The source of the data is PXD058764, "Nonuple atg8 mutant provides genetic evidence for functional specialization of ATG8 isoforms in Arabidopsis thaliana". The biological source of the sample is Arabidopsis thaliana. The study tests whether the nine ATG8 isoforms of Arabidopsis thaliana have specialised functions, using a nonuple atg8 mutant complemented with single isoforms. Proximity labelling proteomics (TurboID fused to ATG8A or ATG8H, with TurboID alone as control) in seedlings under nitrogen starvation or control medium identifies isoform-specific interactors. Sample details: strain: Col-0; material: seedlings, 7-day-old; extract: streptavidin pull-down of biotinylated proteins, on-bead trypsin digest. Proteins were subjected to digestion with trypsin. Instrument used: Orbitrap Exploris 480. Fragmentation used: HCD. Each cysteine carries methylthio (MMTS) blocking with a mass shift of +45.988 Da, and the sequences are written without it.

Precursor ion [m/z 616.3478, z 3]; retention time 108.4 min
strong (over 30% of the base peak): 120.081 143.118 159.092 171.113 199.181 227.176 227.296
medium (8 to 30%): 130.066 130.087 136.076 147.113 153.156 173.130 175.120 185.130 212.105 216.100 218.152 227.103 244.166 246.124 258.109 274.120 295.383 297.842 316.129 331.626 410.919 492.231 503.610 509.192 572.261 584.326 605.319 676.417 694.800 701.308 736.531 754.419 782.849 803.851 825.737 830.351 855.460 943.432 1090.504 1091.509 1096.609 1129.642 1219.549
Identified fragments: 147.113 -> y1, 492.231 -> y4, 605.319 -> y5, 855.460 -> y7, 1096.609 -> y9, 584.326 -> y10^2, 227.176 -> b2, 1129.642 -> b10, 130.087 -> y1-NH3, 199.181 -> a2
Peptide call: LLNPELAIQHILPCVK
Chance of being right: 35%
Next best: ILNPEIAIQHILPCVK - 30%; ILNPELAIQHILPCVK - 30%